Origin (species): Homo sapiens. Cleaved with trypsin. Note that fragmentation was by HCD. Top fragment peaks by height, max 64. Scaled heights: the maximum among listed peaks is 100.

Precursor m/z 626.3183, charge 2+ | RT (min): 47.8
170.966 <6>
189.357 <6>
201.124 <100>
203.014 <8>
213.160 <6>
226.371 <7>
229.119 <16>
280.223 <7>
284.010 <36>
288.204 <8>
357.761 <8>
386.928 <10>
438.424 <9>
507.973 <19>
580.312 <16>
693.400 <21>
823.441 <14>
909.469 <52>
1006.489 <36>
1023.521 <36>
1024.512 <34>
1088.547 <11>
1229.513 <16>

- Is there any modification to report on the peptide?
  The answer is yes: deamidation on Q5.

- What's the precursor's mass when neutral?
  The m/z less the proton mass (1.00728), all multiplied by 2, is 1250.622 Da.

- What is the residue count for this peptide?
  The peptide has 10 residues.

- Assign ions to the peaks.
  288.204,y_2
580.312,y_4
693.400,y_5
909.469,y_7
1023.521,y_8
229.119,b_2
1006.489,y_8-NH3
201.124,a_2

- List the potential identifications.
  DLNSQ(deam)LEYLR
P(correct): 98%
Alternatives: none found